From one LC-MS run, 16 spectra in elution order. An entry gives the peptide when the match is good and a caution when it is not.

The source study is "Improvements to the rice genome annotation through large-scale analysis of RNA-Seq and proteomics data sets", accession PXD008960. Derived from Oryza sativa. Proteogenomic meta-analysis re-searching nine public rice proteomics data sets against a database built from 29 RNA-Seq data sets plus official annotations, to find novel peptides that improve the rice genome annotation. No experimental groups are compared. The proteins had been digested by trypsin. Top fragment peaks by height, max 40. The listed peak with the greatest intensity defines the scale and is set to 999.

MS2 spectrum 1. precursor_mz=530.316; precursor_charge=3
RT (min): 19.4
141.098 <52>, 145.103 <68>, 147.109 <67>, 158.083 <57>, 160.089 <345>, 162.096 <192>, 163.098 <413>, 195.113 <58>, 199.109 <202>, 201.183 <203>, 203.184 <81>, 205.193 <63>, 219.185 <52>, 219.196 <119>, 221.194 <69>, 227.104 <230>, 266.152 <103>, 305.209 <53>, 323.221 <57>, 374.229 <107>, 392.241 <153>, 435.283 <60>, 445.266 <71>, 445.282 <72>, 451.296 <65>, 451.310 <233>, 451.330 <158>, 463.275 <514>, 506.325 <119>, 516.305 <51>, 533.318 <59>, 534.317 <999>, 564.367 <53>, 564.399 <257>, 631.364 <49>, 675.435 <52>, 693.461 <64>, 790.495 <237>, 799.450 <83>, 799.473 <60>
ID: (itraq8)-SAAPPAPEIK(itraq8) (probable)
PTMs: an iTRAQ 8-plex tag on the N-terminus and an iTRAQ 8-plex tag on K10; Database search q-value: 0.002
Fragment annotation: internal PP = 195.113, tag ion = 305.209, b1+ = 392.241, a2+ = 435.283, b2-H2O+ = 445.266, y1+ = 451.310, b2+ = 463.275, a3+ = 506.325, b3-H2O+ = 516.305, b3+ = 534.317, y2+ = 564.399, b4+ = 631.364, y3-H2O+ = 675.435, y4+ = 790.495, b6+ = 799.450

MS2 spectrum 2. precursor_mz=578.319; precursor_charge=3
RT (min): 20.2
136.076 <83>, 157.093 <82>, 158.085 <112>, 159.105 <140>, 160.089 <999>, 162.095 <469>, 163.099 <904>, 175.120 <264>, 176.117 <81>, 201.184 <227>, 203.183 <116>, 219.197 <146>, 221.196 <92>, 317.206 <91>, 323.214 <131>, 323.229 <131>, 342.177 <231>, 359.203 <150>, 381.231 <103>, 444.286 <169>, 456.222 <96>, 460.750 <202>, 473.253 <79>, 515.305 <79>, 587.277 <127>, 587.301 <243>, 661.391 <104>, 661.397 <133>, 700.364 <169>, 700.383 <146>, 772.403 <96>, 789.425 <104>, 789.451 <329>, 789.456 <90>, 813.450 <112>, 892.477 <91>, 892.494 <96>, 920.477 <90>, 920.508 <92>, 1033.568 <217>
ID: (itraq8)-RAEQMLINNPSR (secure)
PTMs: an iTRAQ 8-plex tag on the N-terminus; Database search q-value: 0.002
Fragment annotation: y1+ = 175.120, y3-NH3+ = 342.177, y3+ = 359.203, y4-NH3+ = 456.222, b5++ = 460.750, y4+ = 473.253, y5+ = 587.301, b3+ = 661.391, y6+ = 700.364, b4+ = 789.451, y7+ = 813.450, a5+ = 892.494, b5+ = 920.508, b6+ = 1033.568

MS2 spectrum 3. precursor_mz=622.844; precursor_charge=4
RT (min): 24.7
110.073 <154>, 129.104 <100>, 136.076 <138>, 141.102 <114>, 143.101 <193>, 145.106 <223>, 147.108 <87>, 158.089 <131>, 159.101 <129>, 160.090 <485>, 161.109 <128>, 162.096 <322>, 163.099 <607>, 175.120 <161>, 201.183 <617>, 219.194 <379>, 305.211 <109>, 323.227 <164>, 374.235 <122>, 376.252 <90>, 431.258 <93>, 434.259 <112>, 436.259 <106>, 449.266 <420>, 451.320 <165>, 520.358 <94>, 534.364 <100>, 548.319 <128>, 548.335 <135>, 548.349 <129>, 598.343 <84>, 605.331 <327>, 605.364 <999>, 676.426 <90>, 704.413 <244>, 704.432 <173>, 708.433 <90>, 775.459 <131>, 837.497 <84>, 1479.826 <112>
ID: (itraq8)-SGVGVASM(ox)GVMRPELVM(ox)K(itraq8) (uncertain); or (itraq8)-SGVGVASMGVM(ox)RPELVM(ox)K(itraq8) (outside chance)
Fragment annotation, taking the likeliest candidate: tag ion = 305.211, b2-H2O+ = 431.258, b2+ = 449.266, y1+ = 451.320, b3+ = 548.335, y2+ = 598.343, b4+ = 605.364, a5+ = 676.426, b5+ = 704.432, b6+ = 775.459, y10+ = 1479.826

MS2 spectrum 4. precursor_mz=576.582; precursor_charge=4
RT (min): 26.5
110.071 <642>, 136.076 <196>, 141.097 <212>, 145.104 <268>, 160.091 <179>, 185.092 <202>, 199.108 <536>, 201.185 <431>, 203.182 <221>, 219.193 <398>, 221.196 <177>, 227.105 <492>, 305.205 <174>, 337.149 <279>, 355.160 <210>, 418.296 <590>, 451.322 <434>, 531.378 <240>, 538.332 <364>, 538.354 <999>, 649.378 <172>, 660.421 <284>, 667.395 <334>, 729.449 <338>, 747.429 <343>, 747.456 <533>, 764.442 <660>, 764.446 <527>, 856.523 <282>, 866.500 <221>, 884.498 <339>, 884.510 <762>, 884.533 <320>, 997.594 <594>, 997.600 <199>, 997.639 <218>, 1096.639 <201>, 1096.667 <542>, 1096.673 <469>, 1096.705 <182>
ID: (itraq8)-LLESHLVPSSTAPESK(itraq8) (secure)
PTMs: an iTRAQ 8-plex tag on the N-terminus and an iTRAQ 8-plex tag on K16; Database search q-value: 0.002
Fragment annotation: immonium H = 110.071, internal PS = 185.092, internal PE-CO = 199.108, internal PE = 227.105, b1+ = 418.296, y1+ = 451.322, b2+ = 531.378, y2+ = 538.354, y3-H2O+ = 649.378, b3+ = 660.421, y3+ = 667.395, b4-H2O+ = 729.449, y4-NH3+ = 747.429, b4+ = 747.456, y4+ = 764.446, a5+ = 856.523, b5-H2O+ = 866.500, b5+ = 884.510, b6+ = 997.600, b7+ = 1096.667

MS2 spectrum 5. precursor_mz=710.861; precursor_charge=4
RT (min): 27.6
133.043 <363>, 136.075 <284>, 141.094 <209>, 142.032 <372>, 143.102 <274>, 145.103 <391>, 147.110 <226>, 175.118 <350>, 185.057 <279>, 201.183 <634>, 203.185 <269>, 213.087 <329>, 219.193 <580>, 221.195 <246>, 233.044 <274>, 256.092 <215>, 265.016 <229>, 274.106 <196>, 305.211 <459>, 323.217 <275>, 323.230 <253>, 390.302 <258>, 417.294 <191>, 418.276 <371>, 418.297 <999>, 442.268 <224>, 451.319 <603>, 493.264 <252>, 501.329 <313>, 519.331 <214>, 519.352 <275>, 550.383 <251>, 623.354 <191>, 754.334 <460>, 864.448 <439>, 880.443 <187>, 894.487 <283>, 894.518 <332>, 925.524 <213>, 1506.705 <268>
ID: (itraq8)-HAAQLC(cam)VLAEDC(cam)DQPDYVK(itraq8) (probable)
PTMs: an iTRAQ 8-plex tag on the N-terminus, carbamidomethylation on C6, carbamidomethylation on C12 and an iTRAQ 8-plex tag on K19; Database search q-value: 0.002
Fragment annotation: immonium C(cam) = 133.043, immonium Y = 136.075, tag ion = 305.211, b1+ = 442.268, y1+ = 451.319, b6++ = 493.264, y2+ = 550.383, y5+ = 925.524

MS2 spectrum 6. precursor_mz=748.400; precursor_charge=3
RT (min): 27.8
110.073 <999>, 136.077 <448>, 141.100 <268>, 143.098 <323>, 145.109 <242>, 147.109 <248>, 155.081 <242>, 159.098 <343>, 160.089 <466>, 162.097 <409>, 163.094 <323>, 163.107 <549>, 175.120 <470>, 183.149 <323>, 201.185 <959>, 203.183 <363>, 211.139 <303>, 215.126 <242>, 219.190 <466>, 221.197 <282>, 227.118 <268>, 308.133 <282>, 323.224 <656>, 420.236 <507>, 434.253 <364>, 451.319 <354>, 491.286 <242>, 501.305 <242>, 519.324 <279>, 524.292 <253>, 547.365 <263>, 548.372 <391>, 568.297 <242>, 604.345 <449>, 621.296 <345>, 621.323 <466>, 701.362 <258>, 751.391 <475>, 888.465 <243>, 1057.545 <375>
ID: (itraq8)-EGLM(ox)HIGFITM(ox)EPK(itraq8) (probable)
PTMs: an iTRAQ 8-plex tag on the N-terminus, oxidation on M4, oxidation on M11 and an iTRAQ 8-plex tag on K14; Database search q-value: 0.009
Fragment annotation: immonium H = 110.073, b1+ = 434.253, y1+ = 451.319, b2+ = 491.286, y2+ = 548.372, b4+ = 751.391, b5+ = 888.465

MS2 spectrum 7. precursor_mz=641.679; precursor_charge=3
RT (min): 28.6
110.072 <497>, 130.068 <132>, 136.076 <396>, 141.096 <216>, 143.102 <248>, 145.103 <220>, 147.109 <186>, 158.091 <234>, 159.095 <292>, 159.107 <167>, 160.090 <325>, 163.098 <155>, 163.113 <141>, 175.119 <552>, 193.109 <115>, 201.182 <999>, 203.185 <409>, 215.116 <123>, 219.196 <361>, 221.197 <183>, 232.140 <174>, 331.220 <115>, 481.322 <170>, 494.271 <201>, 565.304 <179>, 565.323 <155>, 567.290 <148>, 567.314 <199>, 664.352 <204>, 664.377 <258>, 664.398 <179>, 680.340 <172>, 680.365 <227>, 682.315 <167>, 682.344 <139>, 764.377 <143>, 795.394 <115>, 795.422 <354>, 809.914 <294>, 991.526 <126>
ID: (itraq8)-FDDK(itraq8)EWYVGR (secure)
PTMs: an iTRAQ 8-plex tag on the N-terminus and an iTRAQ 8-plex tag on K4; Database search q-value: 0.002
Fragment annotation: immonium Y = 136.076, y1-NH3+ = 158.091, immonium W = 159.095, y1+ = 175.119, y2-NH3+ = 215.116, y2+ = 232.140, y4+ = 494.271, b2+ = 567.314, y5+ = 680.340, b3+ = 682.344

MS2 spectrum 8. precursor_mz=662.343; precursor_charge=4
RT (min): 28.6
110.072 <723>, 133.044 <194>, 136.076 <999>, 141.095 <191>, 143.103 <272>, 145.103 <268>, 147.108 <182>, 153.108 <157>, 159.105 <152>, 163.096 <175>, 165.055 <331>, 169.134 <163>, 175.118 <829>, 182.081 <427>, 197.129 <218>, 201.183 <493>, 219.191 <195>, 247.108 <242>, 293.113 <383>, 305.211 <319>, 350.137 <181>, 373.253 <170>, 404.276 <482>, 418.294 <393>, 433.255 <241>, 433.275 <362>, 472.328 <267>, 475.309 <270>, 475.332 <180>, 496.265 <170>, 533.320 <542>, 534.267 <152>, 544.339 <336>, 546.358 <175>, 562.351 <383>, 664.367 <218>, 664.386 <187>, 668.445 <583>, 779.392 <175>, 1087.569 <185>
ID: (itraq8)-LGSVSDYC(cam)VHHC(cam)VC(cam)PVVVVR (probable)
PTMs: an iTRAQ 8-plex tag on the N-terminus, carbamidomethylation on C8, carbamidomethylation on C12 and carbamidomethylation on C14; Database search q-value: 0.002
Fragment annotation: immonium H = 110.072, immonium Y = 136.076, y1+ = 175.118, tag ion = 305.211, y3+ = 373.253, b1+ = 418.294, y4+ = 472.328, b2+ = 475.309, b3-H2O+ = 544.339, b3+ = 562.351, y6+ = 668.445, y9+ = 1087.569

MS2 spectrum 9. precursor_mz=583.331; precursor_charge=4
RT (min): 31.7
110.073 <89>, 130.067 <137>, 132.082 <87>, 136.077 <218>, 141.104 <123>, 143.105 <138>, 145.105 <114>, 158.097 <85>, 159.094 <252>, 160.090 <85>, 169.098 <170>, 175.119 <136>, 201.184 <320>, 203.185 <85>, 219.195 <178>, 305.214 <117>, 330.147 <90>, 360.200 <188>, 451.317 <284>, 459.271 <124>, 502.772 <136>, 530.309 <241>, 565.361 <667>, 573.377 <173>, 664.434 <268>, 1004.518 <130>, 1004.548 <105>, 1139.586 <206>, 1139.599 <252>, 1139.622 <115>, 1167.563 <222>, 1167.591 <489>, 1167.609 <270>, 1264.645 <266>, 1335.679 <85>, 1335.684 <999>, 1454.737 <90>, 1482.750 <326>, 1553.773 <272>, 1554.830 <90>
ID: (itraq8)-IRDEEGYPAFALVNK(itraq8) (secure)
PTMs: an iTRAQ 8-plex tag on the N-terminus and an iTRAQ 8-plex tag on K15; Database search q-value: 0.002
Fragment annotation: immonium Y = 136.077, internal PA-CO = 141.104, internal PA = 169.098, tag ion = 305.214, y1+ = 451.317, b6++ = 502.772, y2+ = 565.361, y3+ = 664.434, b6+ = 1004.518, a7+ = 1139.599, b7+ = 1167.591, b8+ = 1264.645, b9+ = 1335.684, b10+ = 1482.750, b11+ = 1553.773

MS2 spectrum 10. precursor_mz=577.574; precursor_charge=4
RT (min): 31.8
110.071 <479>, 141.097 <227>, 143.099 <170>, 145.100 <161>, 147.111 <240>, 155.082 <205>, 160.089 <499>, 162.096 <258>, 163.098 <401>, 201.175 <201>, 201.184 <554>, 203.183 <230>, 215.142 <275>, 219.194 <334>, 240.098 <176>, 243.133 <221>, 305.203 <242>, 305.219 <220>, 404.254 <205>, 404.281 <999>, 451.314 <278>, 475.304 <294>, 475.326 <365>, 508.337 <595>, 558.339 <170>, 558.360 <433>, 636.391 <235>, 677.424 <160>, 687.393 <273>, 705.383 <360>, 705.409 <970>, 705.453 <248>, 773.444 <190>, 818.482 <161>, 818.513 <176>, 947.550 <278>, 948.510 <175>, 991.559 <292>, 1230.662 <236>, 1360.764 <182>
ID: (itraq8)-VATELELQQAFHQGK(itraq8) (secure)
PTMs: an iTRAQ 8-plex tag on the N-terminus and an iTRAQ 8-plex tag on K15; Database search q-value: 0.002
Fragment annotation: immonium H = 110.071, internal EL = 243.133, b1+ = 404.281, y1+ = 451.314, b2+ = 475.326, y2+ = 508.337, b3-H2O+ = 558.360, y3+ = 636.391, b4-H2O+ = 687.393, b4+ = 705.409, y4+ = 773.444, b5+ = 818.482, b6+ = 947.550, y6+ = 991.559, y8-NH3+ = 1230.662, y9+ = 1360.764

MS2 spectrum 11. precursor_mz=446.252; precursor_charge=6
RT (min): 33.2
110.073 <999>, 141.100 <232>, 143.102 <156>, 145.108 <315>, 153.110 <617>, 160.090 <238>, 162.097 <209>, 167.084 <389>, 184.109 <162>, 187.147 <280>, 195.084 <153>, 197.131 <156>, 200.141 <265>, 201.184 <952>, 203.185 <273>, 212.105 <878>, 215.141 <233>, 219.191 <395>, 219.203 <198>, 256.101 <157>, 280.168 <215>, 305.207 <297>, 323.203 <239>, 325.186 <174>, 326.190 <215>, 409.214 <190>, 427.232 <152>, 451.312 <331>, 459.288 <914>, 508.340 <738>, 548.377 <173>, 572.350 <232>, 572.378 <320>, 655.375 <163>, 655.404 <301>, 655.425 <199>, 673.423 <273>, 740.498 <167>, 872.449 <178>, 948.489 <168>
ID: (itraq8)-PGLTIGDTVPNLELDSTHGK(itraq8) (probable)
PTMs: an iTRAQ 8-plex tag on the N-terminus and an iTRAQ 8-plex tag on K20; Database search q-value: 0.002
Fragment annotation: immonium H = 110.073, y3++ = 323.203, internal PNL = 325.186, y1+ = 451.312, b2+ = 459.288, y2+ = 508.340, b3+ = 572.378, b4-H2O+ = 655.404, b4+ = 673.423, y6+ = 948.489

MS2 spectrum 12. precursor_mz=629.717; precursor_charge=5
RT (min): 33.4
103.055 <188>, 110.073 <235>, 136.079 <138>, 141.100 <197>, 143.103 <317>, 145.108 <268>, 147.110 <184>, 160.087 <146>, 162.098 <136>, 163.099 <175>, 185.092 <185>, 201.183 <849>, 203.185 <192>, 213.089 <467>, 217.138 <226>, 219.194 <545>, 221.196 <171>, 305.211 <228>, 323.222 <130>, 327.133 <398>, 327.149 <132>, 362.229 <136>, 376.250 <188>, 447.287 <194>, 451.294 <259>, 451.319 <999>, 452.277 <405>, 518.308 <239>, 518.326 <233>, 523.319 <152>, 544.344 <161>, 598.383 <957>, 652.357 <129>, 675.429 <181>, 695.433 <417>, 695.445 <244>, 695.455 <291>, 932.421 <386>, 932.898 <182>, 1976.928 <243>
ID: (itraq8)-FAEESDDHDRVEEIPDNFPFK(itraq8) (probable)
PTMs: an iTRAQ 8-plex tag on the N-terminus and an iTRAQ 8-plex tag on K21; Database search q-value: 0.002
Fragment annotation: immonium H = 110.073, tag ion = 305.211, y1+ = 451.319, b1+ = 452.277, b2+ = 523.319, y2+ = 598.383, b3+ = 652.357, y3+ = 695.433, b13++ = 932.421, b14+ = 1976.928

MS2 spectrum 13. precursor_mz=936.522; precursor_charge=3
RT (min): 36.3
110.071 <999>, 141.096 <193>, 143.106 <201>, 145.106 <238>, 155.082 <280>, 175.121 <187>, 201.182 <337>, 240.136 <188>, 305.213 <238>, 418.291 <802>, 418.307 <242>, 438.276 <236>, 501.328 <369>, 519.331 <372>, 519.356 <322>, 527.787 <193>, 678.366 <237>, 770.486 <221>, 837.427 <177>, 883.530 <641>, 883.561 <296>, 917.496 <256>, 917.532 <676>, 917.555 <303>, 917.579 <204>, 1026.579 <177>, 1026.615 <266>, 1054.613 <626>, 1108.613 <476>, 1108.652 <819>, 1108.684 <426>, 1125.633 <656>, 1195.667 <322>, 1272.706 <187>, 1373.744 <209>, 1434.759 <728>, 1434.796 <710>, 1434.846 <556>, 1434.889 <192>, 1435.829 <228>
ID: (itraq8)-ITPPGFHAFTPAASPGAPGLVAVATR (probable)
PTMs: an iTRAQ 8-plex tag on the N-terminus; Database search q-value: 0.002
Fragment annotation: immonium H = 110.071, internal PG = 155.082, y1+ = 175.121, tag ion = 305.213, b1+ = 418.291, b2-H2O+ = 501.328, b10-H2O++ = 678.366, b5+ = 770.486, y9+ = 883.530, b6+ = 917.532, b7+ = 1054.613, y12+ = 1108.652, b8+ = 1125.633, y13+ = 1195.667, b9+ = 1272.706, b10+ = 1373.744, y16+ = 1434.796

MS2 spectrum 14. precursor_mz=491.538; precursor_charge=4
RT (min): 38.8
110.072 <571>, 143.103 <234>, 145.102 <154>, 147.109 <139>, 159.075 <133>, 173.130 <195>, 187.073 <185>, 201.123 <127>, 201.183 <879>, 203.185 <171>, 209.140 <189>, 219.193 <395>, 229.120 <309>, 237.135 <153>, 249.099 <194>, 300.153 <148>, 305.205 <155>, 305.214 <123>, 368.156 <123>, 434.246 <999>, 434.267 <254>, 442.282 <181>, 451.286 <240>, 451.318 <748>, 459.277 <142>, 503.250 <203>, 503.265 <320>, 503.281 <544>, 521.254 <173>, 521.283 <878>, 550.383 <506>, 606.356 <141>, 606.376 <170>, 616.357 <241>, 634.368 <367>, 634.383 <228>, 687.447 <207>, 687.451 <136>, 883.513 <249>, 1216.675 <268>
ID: (itraq8)-ESLLDALTEHVK(itraq8) (secure)
PTMs: an iTRAQ 8-plex tag on the N-terminus and an iTRAQ 8-plex tag on K12; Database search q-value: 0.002
Fragment annotation: immonium H = 110.072, internal LDA = 300.153, internal TEH = 368.156, b1+ = 434.246, y1+ = 451.318, y5++ = 459.277, b2-H2O+ = 503.281, b2+ = 521.283, y2+ = 550.383, a3+ = 606.376, b3-H2O+ = 616.357, b3+ = 634.368, y3+ = 687.447, y8+ = 1216.675

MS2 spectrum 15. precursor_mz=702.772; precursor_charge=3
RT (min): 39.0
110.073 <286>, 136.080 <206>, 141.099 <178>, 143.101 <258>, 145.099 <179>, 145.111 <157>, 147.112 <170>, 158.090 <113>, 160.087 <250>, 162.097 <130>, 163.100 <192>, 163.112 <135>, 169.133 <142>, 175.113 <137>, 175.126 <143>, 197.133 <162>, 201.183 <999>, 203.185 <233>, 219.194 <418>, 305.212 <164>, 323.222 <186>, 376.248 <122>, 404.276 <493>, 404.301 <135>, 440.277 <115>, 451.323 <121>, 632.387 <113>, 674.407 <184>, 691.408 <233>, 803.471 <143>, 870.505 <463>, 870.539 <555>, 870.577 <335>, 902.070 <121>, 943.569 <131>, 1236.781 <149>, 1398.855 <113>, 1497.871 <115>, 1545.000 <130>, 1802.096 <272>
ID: (itraq8)-VSAELK(itraq8)PVIATLTR (uncertain)
Fragment annotation: y1-NH3+ = 158.090, tag ion = 305.212, b1+ = 404.276, y6+ = 674.407, y8+ = 870.539, b6+ = 1236.781

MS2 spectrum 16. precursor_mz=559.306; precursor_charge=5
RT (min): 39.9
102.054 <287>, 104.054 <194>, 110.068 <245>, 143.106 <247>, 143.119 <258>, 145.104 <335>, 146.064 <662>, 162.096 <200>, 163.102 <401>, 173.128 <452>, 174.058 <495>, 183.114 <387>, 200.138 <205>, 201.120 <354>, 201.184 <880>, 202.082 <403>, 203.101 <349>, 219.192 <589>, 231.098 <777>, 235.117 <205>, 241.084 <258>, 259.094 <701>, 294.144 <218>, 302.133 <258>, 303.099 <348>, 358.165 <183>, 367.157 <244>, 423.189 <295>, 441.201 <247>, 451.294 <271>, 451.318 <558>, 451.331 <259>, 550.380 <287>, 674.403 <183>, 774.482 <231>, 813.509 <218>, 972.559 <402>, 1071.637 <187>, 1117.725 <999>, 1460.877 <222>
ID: (ac)-MEEVTEAVSNLSITEPHK(itraq8)K(itraq8) (probable)
PTMs: acetylation on the N-terminus, an iTRAQ 8-plex tag on K18 and an iTRAQ 8-plex tag on K19; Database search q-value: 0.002
Fragment annotation: immonium E = 102.054, immonium M = 104.054, immonium H = 110.068, a1+ = 146.064, b1+ = 174.058, internal TEA = 302.133, b2+ = 303.099, y1+ = 451.318, y6++ = 674.403, y8++ = 774.482, y12-NH3++ = 972.559, y4+ = 1117.725, y7+ = 1460.877